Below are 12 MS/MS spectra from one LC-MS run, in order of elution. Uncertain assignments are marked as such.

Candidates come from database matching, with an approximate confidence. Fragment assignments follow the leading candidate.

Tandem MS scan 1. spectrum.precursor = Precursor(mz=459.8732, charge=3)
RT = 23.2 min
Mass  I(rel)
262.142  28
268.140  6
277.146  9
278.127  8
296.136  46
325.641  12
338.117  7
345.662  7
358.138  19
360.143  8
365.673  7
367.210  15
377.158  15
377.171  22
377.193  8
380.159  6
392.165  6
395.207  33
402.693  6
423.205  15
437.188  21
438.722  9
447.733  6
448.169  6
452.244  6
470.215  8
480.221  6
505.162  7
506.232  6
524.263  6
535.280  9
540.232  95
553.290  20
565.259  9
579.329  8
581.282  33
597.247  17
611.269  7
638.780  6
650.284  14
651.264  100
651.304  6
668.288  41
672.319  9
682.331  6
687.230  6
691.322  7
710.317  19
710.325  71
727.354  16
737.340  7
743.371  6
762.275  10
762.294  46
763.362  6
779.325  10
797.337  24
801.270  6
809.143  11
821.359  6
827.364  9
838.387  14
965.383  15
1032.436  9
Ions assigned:
* 262.142 = y2
* 268.140 = a3
* 278.127 = b3-H2O
* 296.136 = b3
* 325.641 = y5-H2O^2
* 360.143 = y3-NH3
* 367.210 = a4
* 377.171 = y3
* 377.193 = b4-H2O
* 395.207 = b4
* 540.232 = y4
* 553.290 = a5
* 581.282 = b5
* 638.780 = y10^2
* 650.284 = y5-H2O
* 651.264 = y5-NH3
* 668.288 = y5
* 682.331 = a6
* 710.325 = b6
* 779.325 = y6-H2O
* 797.337 = y6
* 821.359 = b7-NH3
* 838.387 = b7
* 965.383 = y7-H2O
Best candidate: TGHVWEQYDDK
Conf.: near certain, 99%
Modified residues: none; Molecular formula: C61H84N16O21; Mass error: -1.4 ppm; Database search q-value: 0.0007; Precursor neutral mass: 1376.598 Da

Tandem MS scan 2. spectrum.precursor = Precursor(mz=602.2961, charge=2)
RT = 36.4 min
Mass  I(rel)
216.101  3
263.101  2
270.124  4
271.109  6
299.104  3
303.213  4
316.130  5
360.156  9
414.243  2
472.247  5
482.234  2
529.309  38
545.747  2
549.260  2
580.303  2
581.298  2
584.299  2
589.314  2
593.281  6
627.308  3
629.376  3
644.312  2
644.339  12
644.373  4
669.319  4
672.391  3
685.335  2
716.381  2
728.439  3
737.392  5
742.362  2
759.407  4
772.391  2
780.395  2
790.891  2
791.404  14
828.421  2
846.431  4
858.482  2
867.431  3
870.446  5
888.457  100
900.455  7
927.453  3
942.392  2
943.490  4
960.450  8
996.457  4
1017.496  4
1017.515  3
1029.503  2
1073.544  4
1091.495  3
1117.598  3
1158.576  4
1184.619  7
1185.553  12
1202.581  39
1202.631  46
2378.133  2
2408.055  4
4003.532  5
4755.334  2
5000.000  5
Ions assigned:
* 263.101 = internal FD
* 303.213 = y2
* 316.130 = b2
* 360.156 = internal PFD
* 414.243 = y3-H2O
* 529.309 = y4
* 593.281 = p-H2O^2
* 627.308 = y5-NH3
* 644.339 = y5
* 791.404 = y6
* 870.446 = y7-H2O
* 888.457 = y7
* 1017.496 = y8
Best candidate: WEPFDPEKR
Conf.: near certain, 99%
Modified residues: none; Molecular formula: C56H78N14O16; Mass error: +4.7 ppm; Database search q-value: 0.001; Precursor neutral mass: 1202.578 Da

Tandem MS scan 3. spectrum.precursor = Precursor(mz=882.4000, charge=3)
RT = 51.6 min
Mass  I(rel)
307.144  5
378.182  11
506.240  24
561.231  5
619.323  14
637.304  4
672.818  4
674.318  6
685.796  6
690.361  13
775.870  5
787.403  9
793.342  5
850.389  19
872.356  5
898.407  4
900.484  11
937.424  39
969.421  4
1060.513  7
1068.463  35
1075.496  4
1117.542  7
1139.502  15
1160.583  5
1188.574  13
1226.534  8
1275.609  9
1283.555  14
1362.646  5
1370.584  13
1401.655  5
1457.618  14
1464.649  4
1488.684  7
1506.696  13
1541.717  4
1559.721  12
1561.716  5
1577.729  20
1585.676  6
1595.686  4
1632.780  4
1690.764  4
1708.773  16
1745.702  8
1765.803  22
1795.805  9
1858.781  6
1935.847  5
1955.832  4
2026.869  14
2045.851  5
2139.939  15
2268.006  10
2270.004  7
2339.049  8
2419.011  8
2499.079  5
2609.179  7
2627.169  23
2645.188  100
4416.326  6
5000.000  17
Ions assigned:
* 307.144 = y2
* 378.182 = y3
* 506.240 = y4
* 619.323 = y5
* 672.818 = b13-H2O^2
* 685.796 = y13^2
* 690.361 = y6
* 787.403 = b7
* 793.342 = y16^2
* 850.389 = y7
* 898.407 = b18^2
* 900.484 = b8
* 937.424 = y8
* 969.421 = b19-H2O^2
* 1060.513 = b9
* 1068.463 = y9
* 1117.542 = b10
* 1139.502 = y10
* 1160.583 = a11
* 1188.574 = b11
* 1226.534 = y11
* 1275.609 = b12
* 1283.555 = y12
* 1362.646 = b13
* 1370.584 = y13
* 1401.655 = b14-H2O
* 1457.618 = y14
* 1488.684 = b15-H2O
* 1506.696 = b15
* 1559.721 = b16-H2O
* 1577.729 = b16
* 1585.676 = y16
* 1690.764 = b17-H2O
* 1708.773 = b17
* 1745.702 = y17
* 1795.805 = b18
* 1858.781 = y18
* 1955.832 = b19
* 2026.869 = b20
* 2139.939 = b21
* 2268.006 = b22
* 2339.049 = b23
* 2419.011 = y23
* 2499.079 = b24
* 2645.188 = p
Best candidate: LLKDEGMLC(cam)GASSGSAMSC(cam)AIQAC(cam)K
Conf.: toss-up, 50%
Close rivals: LIKDEGMLC(cam)GASSGSAMSC(cam)AIQAC(cam)K (toss-up, 50%)
The I/L forms fit the peaks equally well.
Precursor neutral mass: 2644.178 Da

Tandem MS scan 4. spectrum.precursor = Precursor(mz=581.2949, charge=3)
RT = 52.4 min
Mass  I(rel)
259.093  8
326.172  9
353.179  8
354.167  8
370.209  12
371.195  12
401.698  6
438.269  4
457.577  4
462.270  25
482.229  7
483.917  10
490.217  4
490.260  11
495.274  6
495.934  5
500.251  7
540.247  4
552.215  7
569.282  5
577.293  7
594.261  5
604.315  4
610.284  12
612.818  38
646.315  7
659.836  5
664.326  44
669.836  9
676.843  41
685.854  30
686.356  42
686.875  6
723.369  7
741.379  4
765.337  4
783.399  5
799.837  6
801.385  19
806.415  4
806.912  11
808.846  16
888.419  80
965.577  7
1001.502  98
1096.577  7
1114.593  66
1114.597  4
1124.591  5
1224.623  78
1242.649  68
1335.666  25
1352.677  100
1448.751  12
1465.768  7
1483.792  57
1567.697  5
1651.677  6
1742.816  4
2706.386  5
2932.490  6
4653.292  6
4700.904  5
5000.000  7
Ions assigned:
* 259.093 = b2
* 354.167 = b3-H2O
* 370.209 = internal LQQ
* 371.195 = internal ELQ
* 457.577 = y12^3
* 462.270 = y4
* 482.229 = b4-H2O
* 577.293 = y5
* 610.284 = b5-H2O
* 612.818 = y11-H2O^2
* 646.315 = y6-H2O
* 664.326 = y6
* 676.843 = y12-H2O^2
* 685.854 = y12^2
* 686.356 = y12^2 M+1
* 723.369 = b6-H2O
* 741.379 = b6
* 801.385 = y7
* 806.912 = y14^2
* 888.419 = y8
* 1001.502 = y9
* 1096.577 = y10-H2O
* 1114.593 = y10
* 1224.623 = y11-H2O
* 1242.649 = y11
* 1352.677 = y12-H2O
* 1465.768 = y13-H2O
* 1483.792 = y13
Best candidate: EELQQLLSHSDISSR
Conf.: near certain, 99%
Modified residues: none; Molecular formula: C72H120N22O28; Mass error: -0.8 ppm; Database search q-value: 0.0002; Precursor neutral mass: 1740.863 Da

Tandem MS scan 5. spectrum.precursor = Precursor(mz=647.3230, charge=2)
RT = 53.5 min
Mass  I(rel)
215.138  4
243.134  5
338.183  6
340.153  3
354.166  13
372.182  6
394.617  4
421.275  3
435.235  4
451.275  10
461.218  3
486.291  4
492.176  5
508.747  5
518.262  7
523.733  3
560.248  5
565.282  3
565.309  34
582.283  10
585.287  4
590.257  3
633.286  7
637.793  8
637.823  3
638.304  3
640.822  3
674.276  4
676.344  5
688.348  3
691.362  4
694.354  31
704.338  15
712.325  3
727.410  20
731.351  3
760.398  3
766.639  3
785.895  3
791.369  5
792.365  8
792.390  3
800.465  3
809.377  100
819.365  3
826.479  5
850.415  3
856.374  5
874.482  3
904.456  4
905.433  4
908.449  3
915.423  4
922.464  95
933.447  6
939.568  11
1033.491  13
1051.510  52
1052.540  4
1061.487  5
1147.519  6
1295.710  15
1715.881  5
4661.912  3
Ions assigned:
* 215.138 = a2
* 243.134 = b2
* 338.183 = y2
* 354.166 = b3-H2O
* 372.182 = b3
* 451.275 = y3
* 565.309 = y4
* 582.283 = b5-H2O
* 676.344 = y5-H2O
* 694.354 = y5
* 791.369 = y6-H2O
* 792.365 = y6-NH3
* 809.377 = y6
* 904.456 = y7-H2O
* 905.433 = y7-NH3
* 922.464 = y7
* 1033.491 = y8-H2O
* 1051.510 = y8
Best candidate: ELELDENLYR
Conf.: near certain, 99%
Modified residues: none; Molecular formula: C56H88N14O21; Mass error: +5.1 ppm; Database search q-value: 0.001; Precursor neutral mass: 1292.631 Da

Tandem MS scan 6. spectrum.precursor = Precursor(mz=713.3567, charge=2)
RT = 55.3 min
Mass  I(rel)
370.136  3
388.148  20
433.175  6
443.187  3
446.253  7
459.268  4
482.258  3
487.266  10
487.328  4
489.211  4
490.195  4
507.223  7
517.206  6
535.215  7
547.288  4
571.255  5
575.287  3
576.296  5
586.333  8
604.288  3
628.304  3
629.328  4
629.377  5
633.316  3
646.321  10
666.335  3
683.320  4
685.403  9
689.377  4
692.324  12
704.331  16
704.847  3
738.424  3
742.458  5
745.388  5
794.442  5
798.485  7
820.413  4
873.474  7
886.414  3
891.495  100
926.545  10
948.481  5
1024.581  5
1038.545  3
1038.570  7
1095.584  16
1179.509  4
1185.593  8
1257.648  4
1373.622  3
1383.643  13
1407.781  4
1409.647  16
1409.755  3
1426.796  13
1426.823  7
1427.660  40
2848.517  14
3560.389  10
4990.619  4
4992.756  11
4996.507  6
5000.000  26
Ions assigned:
* 370.136 = b4-H2O
* 388.148 = b4
* 446.253 = y9^2
* 487.328 = y5
* 507.223 = a5
* 517.206 = b5-H2O
* 535.215 = b5
* 575.287 = internal PGSYGL
* 704.847 = p-NH3^2
* 794.442 = y8
* 873.474 = y9-H2O
* 891.495 = y9
* 1038.570 = y10
* 1095.584 = y11
Best candidate: DSQGFPGSYGLAVK
Conf.: very likely, 90%
Modified residues: none; Molecular formula: C64H96N16O21; Mass error: +3.7 ppm; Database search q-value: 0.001; Precursor neutral mass: 1424.699 Da

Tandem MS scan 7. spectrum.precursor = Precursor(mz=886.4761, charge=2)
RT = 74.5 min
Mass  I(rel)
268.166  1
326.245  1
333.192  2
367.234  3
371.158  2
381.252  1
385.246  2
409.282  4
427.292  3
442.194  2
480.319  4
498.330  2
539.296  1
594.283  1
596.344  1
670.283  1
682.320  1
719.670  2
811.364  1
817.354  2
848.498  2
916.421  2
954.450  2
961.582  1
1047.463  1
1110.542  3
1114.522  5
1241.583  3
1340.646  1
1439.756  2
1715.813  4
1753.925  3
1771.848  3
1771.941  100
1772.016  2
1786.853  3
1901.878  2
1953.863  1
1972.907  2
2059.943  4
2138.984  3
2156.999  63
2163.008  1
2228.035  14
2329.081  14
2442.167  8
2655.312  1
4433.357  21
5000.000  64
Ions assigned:
* 333.192 = y2
* 539.296 = b5
* 682.320 = y5
* 811.364 = y6
* 848.498 = b8
* 961.582 = b9
* 1439.756 = b13
* 1771.941 = p
Best candidate: RPEGVPLVIESFDWK
Conf.: very likely, 90%
Modified residues: none; Molecular formula: C83H126N20O23; Mass error: +4.0 ppm; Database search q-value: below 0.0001; Precursor neutral mass: 1770.938 Da

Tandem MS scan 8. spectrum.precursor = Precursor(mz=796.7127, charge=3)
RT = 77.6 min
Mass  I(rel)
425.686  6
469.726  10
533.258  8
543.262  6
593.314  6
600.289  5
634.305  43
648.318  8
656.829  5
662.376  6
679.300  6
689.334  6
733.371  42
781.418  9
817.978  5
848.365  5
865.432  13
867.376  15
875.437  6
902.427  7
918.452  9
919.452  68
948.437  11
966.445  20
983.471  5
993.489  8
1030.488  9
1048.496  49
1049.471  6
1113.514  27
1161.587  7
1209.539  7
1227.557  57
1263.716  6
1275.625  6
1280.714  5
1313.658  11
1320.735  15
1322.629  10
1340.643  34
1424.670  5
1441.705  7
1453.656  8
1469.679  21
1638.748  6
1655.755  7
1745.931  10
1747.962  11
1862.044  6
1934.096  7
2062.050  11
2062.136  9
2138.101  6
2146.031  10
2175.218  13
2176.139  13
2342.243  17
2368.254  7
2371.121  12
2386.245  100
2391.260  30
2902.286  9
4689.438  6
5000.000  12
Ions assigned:
* 533.258 = y5
* 634.305 = y6
* 689.334 = b6-H2O
* 733.371 = y7
* 867.376 = b7
* 902.427 = y8-NH3
* 919.452 = y8
* 948.437 = b8-H2O
* 966.445 = b8
* 1030.488 = y9-H2O
* 1048.496 = y9
* 1113.514 = b9
* 1161.587 = y10
* 1209.539 = b10-H2O
* 1227.557 = b10
* 1275.625 = y11
* 1322.629 = b11-H2O
* 1340.643 = b11
* 1469.679 = b12
* 1638.748 = b13-NH3
* 1655.755 = b13
Best candidate: ENIVHNC(cam)VFNIEWVTDAAEK
Conf.: near certain, 99%
Modified residues: carbamidomethylation on C7; Molecular formula: C105H158N28O34S; Mass error: -2.2 ppm; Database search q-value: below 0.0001; Precursor neutral mass: 2387.116 Da

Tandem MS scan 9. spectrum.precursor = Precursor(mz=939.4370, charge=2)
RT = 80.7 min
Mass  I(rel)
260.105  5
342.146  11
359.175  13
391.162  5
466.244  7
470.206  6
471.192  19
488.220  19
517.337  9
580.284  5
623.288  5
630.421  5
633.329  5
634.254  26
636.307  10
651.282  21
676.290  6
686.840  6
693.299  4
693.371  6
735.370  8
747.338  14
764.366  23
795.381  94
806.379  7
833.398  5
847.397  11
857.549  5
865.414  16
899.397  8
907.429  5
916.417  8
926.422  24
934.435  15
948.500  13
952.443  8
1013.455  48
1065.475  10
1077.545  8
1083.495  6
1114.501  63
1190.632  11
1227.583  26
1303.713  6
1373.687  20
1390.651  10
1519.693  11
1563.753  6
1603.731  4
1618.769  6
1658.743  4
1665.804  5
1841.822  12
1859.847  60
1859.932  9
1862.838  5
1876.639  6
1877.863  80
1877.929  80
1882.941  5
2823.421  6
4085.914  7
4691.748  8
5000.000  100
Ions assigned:
* 260.105 = b2
* 342.146 = b3-NH3
* 359.175 = b3
* 466.244 = y4
* 470.206 = b4-H2O
* 471.192 = b4-NH3
* 488.220 = b4
* 623.288 = a5
* 634.254 = b5-NH3
* 651.282 = b5
* 747.338 = b6-NH3
* 764.366 = b6
* 795.381 = y7
* 847.397 = b7-H2O
* 865.414 = b7
* 926.422 = y8
* 934.435 = b8-H2O
* 952.443 = b8
* 1013.455 = y9
* 1065.475 = b9-H2O
* 1083.495 = b9
* 1114.501 = y10
* 1227.583 = y11
* 1390.651 = y12
* 1519.693 = y13
* 1618.769 = y14
* 1877.863 = p
Best candidate: QMVEYLTSMPTMFSGR
Conf.: near certain, 99%
Modified residues: none; Molecular formula: C81H128N20O25S3; Mass error: +3.9 ppm; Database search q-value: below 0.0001; Precursor neutral mass: 1876.859 Da

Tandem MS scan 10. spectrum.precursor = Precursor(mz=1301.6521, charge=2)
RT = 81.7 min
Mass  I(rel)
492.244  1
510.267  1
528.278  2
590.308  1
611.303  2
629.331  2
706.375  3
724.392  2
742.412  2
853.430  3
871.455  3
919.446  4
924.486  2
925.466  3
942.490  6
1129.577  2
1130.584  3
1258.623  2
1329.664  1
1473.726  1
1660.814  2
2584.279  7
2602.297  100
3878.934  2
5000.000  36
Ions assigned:
* 510.267 = b5-H2O
* 528.278 = b5
* 590.308 = y4
* 629.331 = b6
* 724.392 = b7-H2O
* 742.412 = b7
* 871.455 = b8
* 919.446 = y7
* 924.486 = b9-H2O
* 925.466 = b9-NH3
* 942.490 = b9
* 1129.577 = y9
* 1258.623 = y10
* 1329.664 = y11
* 1473.726 = b14
* 1660.814 = y14
* 2602.297 = p
Best candidate: QGQTITLEAPYAAEPLPTMTWQR
Conf.: very likely, 90%
Modified residues: none; Molecular formula: C116H180N30O36S; Mass error: -0.0 ppm; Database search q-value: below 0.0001; Precursor neutral mass: 2601.290 Da

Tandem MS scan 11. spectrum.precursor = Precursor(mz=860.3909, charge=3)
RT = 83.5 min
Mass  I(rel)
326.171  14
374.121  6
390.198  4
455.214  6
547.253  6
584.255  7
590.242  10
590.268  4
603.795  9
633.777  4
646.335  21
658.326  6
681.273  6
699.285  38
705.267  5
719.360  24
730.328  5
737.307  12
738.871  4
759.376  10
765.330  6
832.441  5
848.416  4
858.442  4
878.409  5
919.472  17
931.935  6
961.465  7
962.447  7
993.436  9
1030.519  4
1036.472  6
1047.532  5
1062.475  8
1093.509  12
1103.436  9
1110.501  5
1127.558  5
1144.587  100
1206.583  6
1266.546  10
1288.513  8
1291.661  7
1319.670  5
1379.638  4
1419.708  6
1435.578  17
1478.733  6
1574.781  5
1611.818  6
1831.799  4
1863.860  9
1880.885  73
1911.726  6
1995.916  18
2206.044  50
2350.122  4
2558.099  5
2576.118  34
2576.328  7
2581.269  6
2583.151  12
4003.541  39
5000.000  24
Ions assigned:
* 326.171 = internal PLD
* 374.121 = b3
* 390.198 = y4
* 455.214 = internal EPLD
* 584.255 = b5
* 590.242 = internal PC(cam)FGQ
* 646.335 = y12^2
* 681.273 = b6-H2O
* 699.285 = b6
* 719.360 = y7
* 737.307 = internal PC(cam)FGQF
* 738.871 = y14^2
* 832.441 = y8
* 919.472 = y9
* 931.935 = y17-H2O^2
* 1047.532 = y10
* 1103.436 = b9
* 1127.558 = y11-NH3
* 1144.587 = y11
* 1288.513 = b11
* 1291.661 = y12
* 1419.708 = y13
* 1435.578 = b12
* 1863.860 = y17-NH3
* 1880.885 = y17
* 1995.916 = y18
* 2206.044 = y20
Best candidate: DEEPLDPC(cam)FGQFPQSISLEEGGK
Conf.: near certain, 99%
Modified residues: carbamidomethylation on C8; Molecular formula: C112H167N27O41S; Mass error: -1.0 ppm; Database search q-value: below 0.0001; Precursor neutral mass: 2578.151 Da

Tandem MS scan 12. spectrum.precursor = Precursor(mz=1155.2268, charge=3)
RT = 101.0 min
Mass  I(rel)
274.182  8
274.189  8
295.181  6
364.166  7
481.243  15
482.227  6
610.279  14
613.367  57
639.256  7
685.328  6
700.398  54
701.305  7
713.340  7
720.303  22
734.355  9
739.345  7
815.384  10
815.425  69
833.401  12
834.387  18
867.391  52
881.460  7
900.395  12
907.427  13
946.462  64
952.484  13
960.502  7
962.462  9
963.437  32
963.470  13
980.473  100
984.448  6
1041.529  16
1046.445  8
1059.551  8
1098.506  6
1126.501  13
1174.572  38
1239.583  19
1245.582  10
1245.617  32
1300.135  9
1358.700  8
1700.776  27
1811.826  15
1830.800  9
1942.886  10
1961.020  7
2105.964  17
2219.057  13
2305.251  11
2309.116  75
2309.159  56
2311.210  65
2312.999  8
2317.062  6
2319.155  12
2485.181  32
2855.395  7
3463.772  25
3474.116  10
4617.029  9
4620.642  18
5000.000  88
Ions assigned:
* 274.189 = y2
* 364.166 = b3-H2O
* 481.243 = b4
* 610.279 = b5
* 613.367 = y5
* 700.398 = y6
* 815.425 = y7
* 867.391 = b7
* 946.462 = y8
* 952.484 = a8
* 962.462 = b8-H2O
* 963.437 = b8-NH3
* 980.473 = b8
* 1041.529 = y9-H2O
* 1059.551 = y9
* 1174.572 = y10
* 1245.617 = y11
* 1358.700 = y12
* 1700.776 = b14
* 1942.886 = b16
* 2105.964 = b17
* 2219.057 = b18
Best candidate: FSFVEQEIPETTYELEYLADLMDSPELVR
Conf.: near certain, 99%
Modified residues: none; Molecular formula: C157H235N33O53S; Mass error: +4.5 ppm; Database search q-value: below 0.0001; Precursor neutral mass: 3462.659 Da

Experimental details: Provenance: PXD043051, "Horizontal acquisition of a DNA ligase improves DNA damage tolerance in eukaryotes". This sample is of Adineta vaga origin. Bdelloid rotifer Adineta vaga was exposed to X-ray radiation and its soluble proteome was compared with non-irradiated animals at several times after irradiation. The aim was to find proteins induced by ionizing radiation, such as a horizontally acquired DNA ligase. Sample conditions: material: whole animal soluble protein extract. The peptides result from digestion with trypsin. Tandem mass spectra were obtained on timsTOF Pro.